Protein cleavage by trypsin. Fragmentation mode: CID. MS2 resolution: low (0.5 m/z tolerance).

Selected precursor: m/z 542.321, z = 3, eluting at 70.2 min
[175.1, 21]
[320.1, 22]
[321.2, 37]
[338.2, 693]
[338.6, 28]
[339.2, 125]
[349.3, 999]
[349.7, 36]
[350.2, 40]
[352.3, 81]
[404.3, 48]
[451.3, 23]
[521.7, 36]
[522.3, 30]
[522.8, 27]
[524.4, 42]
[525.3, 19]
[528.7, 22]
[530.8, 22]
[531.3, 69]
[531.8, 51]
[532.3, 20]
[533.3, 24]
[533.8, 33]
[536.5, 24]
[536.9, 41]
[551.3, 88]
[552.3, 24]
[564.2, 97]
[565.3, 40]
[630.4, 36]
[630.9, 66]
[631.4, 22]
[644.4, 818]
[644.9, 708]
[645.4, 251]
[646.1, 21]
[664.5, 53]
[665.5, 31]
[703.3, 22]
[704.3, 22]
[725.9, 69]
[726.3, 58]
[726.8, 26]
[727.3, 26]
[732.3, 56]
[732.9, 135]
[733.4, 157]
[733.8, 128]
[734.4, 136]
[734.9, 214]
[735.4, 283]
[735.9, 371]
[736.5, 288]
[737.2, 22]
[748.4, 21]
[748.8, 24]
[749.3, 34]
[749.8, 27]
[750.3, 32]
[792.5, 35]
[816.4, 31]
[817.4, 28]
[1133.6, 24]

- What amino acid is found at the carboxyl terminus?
  R, that is, arginine.

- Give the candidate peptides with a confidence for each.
  1) [TMTpro]-VFLQLRPEYR (prob. 99%)

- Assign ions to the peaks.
  175.1	y(1)
338.2	y(2)
564.2	y(4)
404.3	b(1)
551.3	b(2)
664.5	b(3)
792.5	b(4)
531.3	b(6)^2+
644.4	b(8)^2+
725.9	b(9)^2+
320.1	y(2)-18
816.4	y(6)-17
533.3	b(2)-18
552.3	b(2) M+1
565.3	y(4) M+1

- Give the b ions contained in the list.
  b1, b2, b3, b4, b6, b8 and b9.

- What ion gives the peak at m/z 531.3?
  The ion at m/z 531.3 is b(6)^2+, corresponding to the first 6 residues (VFLQLR), charge 2+.

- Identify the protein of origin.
  FAST kinase domain-containing protein 5, mitochondrial (FASTKD5, Q7L8L6), residues 117 to 126.